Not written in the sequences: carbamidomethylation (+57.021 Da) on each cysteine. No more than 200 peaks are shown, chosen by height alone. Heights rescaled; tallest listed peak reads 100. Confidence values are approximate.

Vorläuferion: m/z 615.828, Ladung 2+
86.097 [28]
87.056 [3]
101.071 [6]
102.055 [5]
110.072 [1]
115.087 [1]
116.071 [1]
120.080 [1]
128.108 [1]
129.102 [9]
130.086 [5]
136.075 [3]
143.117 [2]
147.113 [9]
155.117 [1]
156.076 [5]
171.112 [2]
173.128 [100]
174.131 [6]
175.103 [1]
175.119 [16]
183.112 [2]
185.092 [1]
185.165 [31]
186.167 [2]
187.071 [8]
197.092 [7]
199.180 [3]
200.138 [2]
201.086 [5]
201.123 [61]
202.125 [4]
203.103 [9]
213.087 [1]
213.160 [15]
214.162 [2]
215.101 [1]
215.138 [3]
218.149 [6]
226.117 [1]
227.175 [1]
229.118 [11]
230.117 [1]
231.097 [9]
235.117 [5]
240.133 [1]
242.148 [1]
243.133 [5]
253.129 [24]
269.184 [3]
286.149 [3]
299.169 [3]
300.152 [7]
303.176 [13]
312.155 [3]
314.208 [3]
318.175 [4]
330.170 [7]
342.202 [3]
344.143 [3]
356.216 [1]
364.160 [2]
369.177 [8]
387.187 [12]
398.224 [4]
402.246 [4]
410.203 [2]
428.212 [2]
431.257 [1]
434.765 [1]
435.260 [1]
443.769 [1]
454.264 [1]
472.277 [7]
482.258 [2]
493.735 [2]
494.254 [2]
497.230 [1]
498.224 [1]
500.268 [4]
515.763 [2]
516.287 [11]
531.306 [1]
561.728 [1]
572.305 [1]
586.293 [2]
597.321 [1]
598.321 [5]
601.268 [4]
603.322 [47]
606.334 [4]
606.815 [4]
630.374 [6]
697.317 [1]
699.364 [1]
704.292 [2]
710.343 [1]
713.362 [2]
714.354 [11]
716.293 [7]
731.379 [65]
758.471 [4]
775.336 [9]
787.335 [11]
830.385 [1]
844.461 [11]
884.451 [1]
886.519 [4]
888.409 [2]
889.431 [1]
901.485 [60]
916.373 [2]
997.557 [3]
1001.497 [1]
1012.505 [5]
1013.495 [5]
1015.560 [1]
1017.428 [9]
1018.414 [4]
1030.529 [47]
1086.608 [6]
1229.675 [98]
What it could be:
- SLEGLQSNVQR 99%
Calculated mass: 1229.6364 Da | Matched intensity: 60% | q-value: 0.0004
What each peak is:
86.097,Imm-L/I
87.056,Imm-N
101.071,Imm-Q
102.055,Imm-E
143.117,int. GL-CO
171.112,int. GL
173.128,a(2)
174.131,a(2)+i
175.119,y(1)
183.112,b(2)-H2O
187.071,int. EG
201.123,b(2)
202.125,b(2)+i
215.138,int. LE-CO
242.148,int. LQ
243.133,int. LE
286.149,y(2)-NH3
299.169,int. GLQ
300.152,int. LEG
303.176,y(2)
312.155,b(3)-H2O
330.170,b(3)
369.177,b(4)-H2O
387.187,b(4)
402.246,y(3)
428.212,int. EGLQ
472.277,a(5)
482.258,b(5)-H2O
500.268,b(5)
515.763,y(9)²⁺
516.287,y(4)
572.305,y(10)²⁺
586.293,y(5)-NH3
603.322,y(5)
606.815,precursor-H2O²⁺
713.362,y(6)-H2O
714.354,y(6)-NH3
731.379,y(6)
844.461,y(7)
884.451,y(8)-NH3
901.485,y(8)
1012.505,y(9)-H2O
1013.495,y(9)-NH3
1030.529,y(9)

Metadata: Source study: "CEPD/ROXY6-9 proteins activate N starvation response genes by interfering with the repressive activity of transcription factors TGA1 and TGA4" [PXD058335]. Species of origin: Arabidopsis thaliana. Experimental condition: strain: Col-0; material: root; treatment: biotin 150 µM, 1 h; extract: streptavidin pull-down of biotinylated proteins. The proteins underwent trypsin digestion. Mass spectrometer used: Q Exactive HF. Where isotope peaks gave a fragment's charge, it was converted to its singly charged m/z.